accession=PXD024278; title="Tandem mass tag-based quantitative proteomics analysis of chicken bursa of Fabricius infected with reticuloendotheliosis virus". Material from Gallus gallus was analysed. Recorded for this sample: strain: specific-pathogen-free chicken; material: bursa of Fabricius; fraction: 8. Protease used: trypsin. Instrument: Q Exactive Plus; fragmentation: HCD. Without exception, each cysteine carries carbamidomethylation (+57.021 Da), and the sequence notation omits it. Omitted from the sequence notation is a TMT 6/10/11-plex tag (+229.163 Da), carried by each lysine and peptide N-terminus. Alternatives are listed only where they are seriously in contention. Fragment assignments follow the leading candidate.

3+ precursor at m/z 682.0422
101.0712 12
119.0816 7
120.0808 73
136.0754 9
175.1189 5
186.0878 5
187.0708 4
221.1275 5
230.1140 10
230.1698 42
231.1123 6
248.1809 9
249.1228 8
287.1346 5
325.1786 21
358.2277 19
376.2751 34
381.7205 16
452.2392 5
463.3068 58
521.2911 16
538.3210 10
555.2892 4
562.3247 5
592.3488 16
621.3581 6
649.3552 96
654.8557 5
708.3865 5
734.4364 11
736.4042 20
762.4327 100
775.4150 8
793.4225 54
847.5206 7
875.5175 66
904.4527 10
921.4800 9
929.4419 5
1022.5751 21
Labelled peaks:
101.0712 → imm(Q)
120.0808 → imm(F)
136.0754 → imm(Y)
186.0878 → QG internal
187.0708 → GE internal
221.1275 → FT-CO internal
230.1140 → TQ internal
230.1698 → intact tag
231.1123 → FT-H2O internal
249.1228 → FT internal
287.1346 → TQG internal
358.2277 → b1
376.2751 → y1
452.2392 → y7-H2O^2
463.3068 → y2
521.2911 → b2
592.3488 → y3
621.3581 → a3
649.3552 → b3
734.4364 → a4
736.4042 → y5
762.4327 → b4
775.4150 → y6-H2O
793.4225 → y6
847.5206 → a5
875.5175 → b5
904.4527 → y7-NH3
921.4800 → y7
1022.5751 → b6
Sequences that fit:
#1 QYQLLFTQGSGESK, confident, 99%
Elemental formula: C86[13C]8H148N20[15N]2O28
Calculated mass: 2043.1043 Da
Intensity explained: 89%
Bonds covered: 12 of 13
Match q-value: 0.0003
Protein: Histocompatibility minor 13 (HM13, A0A8V0YPC3)
Precursor neutral mass: 2043.105 Da
Residues the ladder does not order: S10-G11